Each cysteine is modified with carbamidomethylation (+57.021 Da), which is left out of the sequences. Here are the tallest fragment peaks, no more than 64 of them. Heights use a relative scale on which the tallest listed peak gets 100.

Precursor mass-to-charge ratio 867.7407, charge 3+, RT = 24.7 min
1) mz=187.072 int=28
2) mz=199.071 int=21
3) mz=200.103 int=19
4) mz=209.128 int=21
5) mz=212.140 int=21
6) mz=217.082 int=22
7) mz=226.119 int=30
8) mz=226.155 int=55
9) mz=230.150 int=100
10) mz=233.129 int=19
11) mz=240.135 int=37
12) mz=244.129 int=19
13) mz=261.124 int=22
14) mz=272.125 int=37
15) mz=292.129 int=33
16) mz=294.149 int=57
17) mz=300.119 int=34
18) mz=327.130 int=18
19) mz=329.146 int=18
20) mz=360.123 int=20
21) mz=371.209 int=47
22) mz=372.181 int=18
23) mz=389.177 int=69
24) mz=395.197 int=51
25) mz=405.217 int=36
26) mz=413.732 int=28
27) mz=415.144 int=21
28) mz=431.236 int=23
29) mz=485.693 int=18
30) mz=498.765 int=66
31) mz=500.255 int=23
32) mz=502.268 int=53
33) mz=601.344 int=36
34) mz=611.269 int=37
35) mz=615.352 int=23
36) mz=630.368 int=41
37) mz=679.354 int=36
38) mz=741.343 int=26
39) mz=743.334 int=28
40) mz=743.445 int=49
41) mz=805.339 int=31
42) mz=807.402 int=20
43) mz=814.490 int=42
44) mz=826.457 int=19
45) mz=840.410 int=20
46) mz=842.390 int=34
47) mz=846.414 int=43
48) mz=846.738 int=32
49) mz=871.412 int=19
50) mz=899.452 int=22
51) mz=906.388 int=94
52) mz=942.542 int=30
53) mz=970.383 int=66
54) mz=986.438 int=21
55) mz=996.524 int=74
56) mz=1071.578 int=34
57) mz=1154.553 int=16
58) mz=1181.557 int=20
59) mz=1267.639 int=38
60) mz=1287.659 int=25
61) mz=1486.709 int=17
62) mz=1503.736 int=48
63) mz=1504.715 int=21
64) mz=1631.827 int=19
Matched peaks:
y2: 294.149
y3: 395.197
y5: 611.269
y8: 970.383
y8²⁺: 485.693
y17²⁺: 986.438
b2: 226.155
b5: 630.368
b6: 743.445
b7: 814.490
b8: 942.542
b9: 1071.578
b11: 1287.659
b13: 1503.736
b14: 1631.827
b20²⁺: 1154.553
y2-CH4SO: 230.150
y8-CH4SO: 906.388
b2-NH3: 209.128
b3-H2O: 371.209
b4-NH3: 500.255
b13-NH3: 1486.709
b14-H2O²⁺: 807.402
parent-CH4SO³⁺: 846.414
AQE internal: 329.146
PM(ox)D internal: 360.123
YQL internal: 405.217
PYQL internal: 502.268
PYQLI internal: 615.352
Candidate: KPYQLIAQESESEKPM(ox)DSETKM(ox)
Reliability: very high
Close rivals: none
Elemental formula: C109H177N27O42S2
Precursor mass error: +0.6 ppm
Intensity explained: 52%
From protein: Amino acid transporter (SLC1A3, A0ABI7ZFM2)
Location: 521-542

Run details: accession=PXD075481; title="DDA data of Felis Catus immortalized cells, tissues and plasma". Sample origin: Felis catus. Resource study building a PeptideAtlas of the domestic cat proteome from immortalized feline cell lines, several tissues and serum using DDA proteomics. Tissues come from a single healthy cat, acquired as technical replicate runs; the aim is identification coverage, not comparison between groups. Recorded for this sample: material: brain tissue; health: healthy. Protein cleavage by trypsin. Measured on Q Exactive HF (HCD).